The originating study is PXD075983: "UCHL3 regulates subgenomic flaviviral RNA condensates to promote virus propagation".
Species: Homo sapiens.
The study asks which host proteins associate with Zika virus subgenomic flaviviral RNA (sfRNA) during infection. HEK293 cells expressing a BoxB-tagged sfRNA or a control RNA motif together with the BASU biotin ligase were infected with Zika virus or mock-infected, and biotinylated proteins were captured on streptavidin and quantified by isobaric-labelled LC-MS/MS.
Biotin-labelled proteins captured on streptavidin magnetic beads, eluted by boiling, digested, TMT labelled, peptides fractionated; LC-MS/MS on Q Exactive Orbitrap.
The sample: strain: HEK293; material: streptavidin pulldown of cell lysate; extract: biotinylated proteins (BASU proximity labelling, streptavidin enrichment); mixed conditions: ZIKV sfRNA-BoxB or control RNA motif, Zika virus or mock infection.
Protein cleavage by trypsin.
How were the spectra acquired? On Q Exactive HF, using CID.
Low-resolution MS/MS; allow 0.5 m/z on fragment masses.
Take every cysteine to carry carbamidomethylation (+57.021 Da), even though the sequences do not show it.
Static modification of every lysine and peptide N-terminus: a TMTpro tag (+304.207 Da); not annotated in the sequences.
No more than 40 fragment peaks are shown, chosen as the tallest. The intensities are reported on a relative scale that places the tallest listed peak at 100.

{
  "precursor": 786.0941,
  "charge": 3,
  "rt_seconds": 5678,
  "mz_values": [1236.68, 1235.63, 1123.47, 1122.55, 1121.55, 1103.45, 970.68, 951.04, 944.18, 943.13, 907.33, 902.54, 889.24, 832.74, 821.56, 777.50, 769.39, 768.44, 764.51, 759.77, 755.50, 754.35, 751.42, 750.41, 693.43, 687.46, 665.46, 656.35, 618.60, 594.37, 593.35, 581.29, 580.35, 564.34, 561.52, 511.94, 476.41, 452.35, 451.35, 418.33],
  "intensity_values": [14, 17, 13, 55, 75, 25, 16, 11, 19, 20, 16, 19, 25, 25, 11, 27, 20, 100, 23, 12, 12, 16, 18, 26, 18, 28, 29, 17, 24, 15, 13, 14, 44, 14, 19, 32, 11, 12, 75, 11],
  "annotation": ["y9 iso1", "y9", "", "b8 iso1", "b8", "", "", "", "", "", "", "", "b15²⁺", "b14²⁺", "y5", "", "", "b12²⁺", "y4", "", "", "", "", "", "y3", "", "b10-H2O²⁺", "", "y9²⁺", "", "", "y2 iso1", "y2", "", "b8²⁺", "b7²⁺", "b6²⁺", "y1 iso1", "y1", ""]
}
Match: CSSQALAVPESTGALEK 0.99
Molecular formula: C88[13C]14H172N22[15N]4O34S
Theoretical neutral mass: 2355.2601 Da
Precursor error: +0.2 ppm
Cleavages seen: 8 of 16
Order not shown by the fragments: C1-L6, P9-T12